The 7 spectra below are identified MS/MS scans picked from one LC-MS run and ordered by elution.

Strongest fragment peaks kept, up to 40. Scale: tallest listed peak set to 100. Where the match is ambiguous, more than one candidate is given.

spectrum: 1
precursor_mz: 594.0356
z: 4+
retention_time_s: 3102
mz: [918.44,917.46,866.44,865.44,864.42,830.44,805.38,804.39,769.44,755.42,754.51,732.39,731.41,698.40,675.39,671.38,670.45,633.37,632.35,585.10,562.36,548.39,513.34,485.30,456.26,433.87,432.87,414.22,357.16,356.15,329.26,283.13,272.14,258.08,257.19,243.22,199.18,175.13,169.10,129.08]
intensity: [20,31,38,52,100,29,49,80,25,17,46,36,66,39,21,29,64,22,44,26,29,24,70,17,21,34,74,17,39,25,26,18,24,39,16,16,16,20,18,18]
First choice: TQHCDPEHFPFPAPANAPLQR, 90%
Observed mass: 2372.113 Da
Assigned peaks:
- y1, 175.13
- y4²⁺, 257.19
- y4, 513.34
- b9²⁺, 548.39
- b5, 585.10
- b11²⁺, 670.45
- y6, 698.40
- b13²⁺, 754.51
- y7, 769.44

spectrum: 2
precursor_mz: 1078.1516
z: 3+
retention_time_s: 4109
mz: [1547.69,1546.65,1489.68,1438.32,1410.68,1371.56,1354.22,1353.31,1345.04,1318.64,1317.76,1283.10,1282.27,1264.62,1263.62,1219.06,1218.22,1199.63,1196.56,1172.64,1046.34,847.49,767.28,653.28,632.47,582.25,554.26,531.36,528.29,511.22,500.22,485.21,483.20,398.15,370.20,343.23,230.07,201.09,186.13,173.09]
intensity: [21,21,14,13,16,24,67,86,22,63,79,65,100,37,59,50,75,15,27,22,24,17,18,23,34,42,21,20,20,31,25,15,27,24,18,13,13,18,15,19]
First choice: ANDGGLAAGAPAMHMASYGPEPCTDNSDSLIAK, 90%
Observed mass: 3231.433 Da
Assigned peaks:
- b2, 186.13
- y2-NH3, 201.09
- b5-NH3, 398.15
- a6, 500.22
- b6-NH3, 511.22
- b6, 528.29
- y5, 531.36
- b7-NH3, 582.25
- y12²⁺, 632.47
- b8-NH3, 653.28
- y8, 847.49
- y23²⁺, 1218.22
- y12, 1263.62
- y12 13C, 1264.62
- y25²⁺, 1282.27
- y26²⁺, 1317.76
- y27²⁺, 1353.31
- y29²⁺, 1438.32
- y14, 1489.68
- y15, 1546.65
- y15 13C, 1547.69

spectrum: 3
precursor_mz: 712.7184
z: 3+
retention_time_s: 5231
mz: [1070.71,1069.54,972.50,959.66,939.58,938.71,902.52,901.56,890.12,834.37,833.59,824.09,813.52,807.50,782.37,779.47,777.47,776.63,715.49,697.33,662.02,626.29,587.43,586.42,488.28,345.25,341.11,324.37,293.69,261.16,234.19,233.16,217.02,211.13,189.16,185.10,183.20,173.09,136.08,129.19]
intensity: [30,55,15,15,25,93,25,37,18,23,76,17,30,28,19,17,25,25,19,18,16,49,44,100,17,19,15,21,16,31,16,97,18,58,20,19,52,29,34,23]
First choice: FLPLLMTNHPAPNLFGTPR, 99%
Modifications: none
Theoretical neutral mass: 2135.1350 Da
Error: -0.8 ppm
Intensity explained: 43%
Observed mass: 2135.133 Da
Assigned peaks:
- a2, 233.16
- b2, 261.16
- y17³⁺, 626.29
- b6-H2O, 697.33
- b6, 715.49
- y15²⁺, 833.59
- y16²⁺, 890.12
- y8, 901.56
- y8 13C, 902.52
- y17²⁺, 938.71
- y9, 972.50
- y10, 1069.54
- y10 13C, 1070.71

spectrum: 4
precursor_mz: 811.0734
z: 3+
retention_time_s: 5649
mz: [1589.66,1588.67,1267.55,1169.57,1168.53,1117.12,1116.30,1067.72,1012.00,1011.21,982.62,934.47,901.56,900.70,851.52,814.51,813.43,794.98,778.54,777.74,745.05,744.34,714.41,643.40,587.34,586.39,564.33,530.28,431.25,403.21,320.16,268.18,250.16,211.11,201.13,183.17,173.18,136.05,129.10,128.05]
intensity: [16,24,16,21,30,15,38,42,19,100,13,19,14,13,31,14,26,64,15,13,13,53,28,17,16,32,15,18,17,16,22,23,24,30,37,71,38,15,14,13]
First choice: VTPLGYVLPSHVTEEMLWECK, 90%
Observed mass: 2430.198 Da
Assigned peaks:
- y1-H2O, 129.10
- imm. Y, 136.05
- a2, 173.18
- b2-H2O, 183.17
- b2, 201.13
- y2, 250.16
- y13³⁺, 530.28
- y19³⁺, 744.34
- y13²⁺, 794.98
- y14²⁺, 851.52
- b17²⁺, 934.47
- y16²⁺, 982.62
- y17²⁺, 1011.21
- y18²⁺, 1067.72
- y19²⁺, 1116.30
- y9, 1168.53
- y9 13C, 1169.57
- y10, 1267.55
- y13, 1588.67
- y13 13C, 1589.66

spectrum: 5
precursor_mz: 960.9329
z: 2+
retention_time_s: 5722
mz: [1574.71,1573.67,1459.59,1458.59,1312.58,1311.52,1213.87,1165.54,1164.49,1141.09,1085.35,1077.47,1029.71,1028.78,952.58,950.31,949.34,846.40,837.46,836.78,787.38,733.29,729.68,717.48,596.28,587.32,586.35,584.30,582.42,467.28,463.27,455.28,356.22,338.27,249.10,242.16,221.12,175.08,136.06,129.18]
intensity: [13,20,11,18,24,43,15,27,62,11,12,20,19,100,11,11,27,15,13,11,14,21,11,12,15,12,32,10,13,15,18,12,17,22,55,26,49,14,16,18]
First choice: TFVDFFSQCLHEEYR, 90%
Observed mass: 1919.851 Da
Assigned peaks:
- imm. Y, 136.06
- y1, 175.08
- a2, 221.12
- b2, 249.10
- y2, 338.27
- b4, 463.27
- y3, 467.28
- y4, 596.28
- y11²⁺, 729.68
- y5, 733.29
- y12²⁺, 787.38
- y13²⁺, 836.78
- y6, 846.40
- y7, 949.34
- y7 13C, 950.31
- y8, 1077.47
- y9, 1164.49
- y9 13C, 1165.54
- y10, 1311.52
- y10 13C, 1312.58
- y11, 1458.59
- y11 13C, 1459.59
- y12, 1573.67
- y12 13C, 1574.71

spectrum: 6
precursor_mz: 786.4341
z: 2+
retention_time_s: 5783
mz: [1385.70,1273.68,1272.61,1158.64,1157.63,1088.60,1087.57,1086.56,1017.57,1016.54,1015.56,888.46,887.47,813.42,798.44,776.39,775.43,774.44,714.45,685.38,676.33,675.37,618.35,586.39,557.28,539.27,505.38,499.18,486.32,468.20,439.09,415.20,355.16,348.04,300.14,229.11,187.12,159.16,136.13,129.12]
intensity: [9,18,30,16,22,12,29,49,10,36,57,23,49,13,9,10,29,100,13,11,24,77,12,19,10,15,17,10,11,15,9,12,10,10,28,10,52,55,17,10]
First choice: SVLDAAQIVGLNCLR, 90%
Observed mass: 1570.854 Da
Assigned peaks:
- a2, 159.16
- b2, 187.12
- b3, 300.14
- b4, 415.20
- b5-H2O, 468.20
- b5, 486.32
- y4, 505.38
- b6-H2O, 539.27
- b6, 557.28
- y5, 618.35
- y6, 675.37
- y6 13C, 676.33
- b7, 685.38
- y7, 774.44
- y7 13C, 775.43
- b8, 798.44
- y8, 887.47
- y8 13C, 888.46
- y9, 1015.56
- y9 13C, 1016.54
- y10, 1086.56
- y10 13C, 1087.57
- y11, 1157.63
- y11 13C, 1158.64
- y12, 1272.61
- y12 13C, 1273.68
- y13, 1385.70

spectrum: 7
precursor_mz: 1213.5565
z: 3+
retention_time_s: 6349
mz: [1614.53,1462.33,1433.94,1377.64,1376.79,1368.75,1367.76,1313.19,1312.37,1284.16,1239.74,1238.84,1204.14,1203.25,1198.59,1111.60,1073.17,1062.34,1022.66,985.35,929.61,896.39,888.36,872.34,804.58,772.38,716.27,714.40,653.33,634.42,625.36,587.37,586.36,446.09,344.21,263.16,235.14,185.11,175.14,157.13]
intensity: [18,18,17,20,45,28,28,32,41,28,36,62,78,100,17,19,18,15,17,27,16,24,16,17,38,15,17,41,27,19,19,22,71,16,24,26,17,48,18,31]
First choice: AIVEDCSGIQFAPYTWSYPEIDKDFESSGLDR, 90%
Observed mass: 3637.648 Da
Assigned peaks:
- a2 or y1-H2O, 157.13
- y1, 175.14
- b2, 185.11
- y6, 634.42
- y14²⁺, 804.58
- b9, 888.36
- y16²⁺, 929.61
- y17²⁺, 1022.66
- y18²⁺, 1073.17
- y20²⁺, 1203.25
- y21²⁺, 1238.84
- y22²⁺, 1312.37

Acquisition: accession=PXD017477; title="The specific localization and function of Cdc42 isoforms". Taxon: Homo sapiens. The sample: strain: HEK; material: cell lysate; extract: GFP-Trap immunoprecipitation, on-bead trypsin/LysC digest; time: 2 days after transfection. Proteins were digested with trypsin. Fragment spectra were generated by HCD and measured on Orbitrap Fusion. Fragment tolerance: 0.5 m/z.